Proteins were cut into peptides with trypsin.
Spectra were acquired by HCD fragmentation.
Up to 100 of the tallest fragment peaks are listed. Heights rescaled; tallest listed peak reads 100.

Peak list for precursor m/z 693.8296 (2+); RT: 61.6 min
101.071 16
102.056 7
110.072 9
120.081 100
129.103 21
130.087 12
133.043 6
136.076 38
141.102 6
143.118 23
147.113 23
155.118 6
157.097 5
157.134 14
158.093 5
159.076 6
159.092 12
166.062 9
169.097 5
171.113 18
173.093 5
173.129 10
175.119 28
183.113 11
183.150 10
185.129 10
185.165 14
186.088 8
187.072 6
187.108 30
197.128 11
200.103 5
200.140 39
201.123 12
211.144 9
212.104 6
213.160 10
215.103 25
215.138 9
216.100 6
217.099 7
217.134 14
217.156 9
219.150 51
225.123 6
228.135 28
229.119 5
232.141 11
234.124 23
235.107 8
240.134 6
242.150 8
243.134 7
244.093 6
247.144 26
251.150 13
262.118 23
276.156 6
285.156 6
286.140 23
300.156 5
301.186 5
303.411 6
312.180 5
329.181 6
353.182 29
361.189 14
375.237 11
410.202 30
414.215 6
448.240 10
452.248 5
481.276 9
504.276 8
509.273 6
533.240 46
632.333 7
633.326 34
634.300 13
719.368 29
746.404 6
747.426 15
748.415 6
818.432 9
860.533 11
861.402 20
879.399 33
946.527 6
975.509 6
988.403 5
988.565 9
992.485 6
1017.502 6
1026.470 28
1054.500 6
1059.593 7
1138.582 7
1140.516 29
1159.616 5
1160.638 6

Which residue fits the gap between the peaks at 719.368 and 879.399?
The residue matching the gap of 160.031 is cysteine (C) with carbamidomethylation, residue mass 160.031.

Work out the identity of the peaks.
  175.119 y(1) +R
  375.237 y(3) +TV
  504.276 y(4) +E
  632.333 y(5) +Q
  719.368 y(6) +S
  879.399 y(7) +C[Carbamidomethyl]
  1026.470 y(8) +F
  1140.516 y(9) +N
  247.144 b(2) +VF
  361.189 b(3) +N
  158.093 y(1)-NH3
  861.402 y(7)-H2O
  219.150 a(2)
  101.071 immonium Q
  102.056 immonium E
  120.081 immonium F
  133.043 immonium C(cam)

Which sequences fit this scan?
#1 VFNFC[Carbamidomethyl]SQETVR, 99%

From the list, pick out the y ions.
y1, y3, y4, y5, y6, y7, y8 and y9.

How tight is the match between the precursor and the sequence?
theoretical_mz=693.8272; error=+3.5 ppm.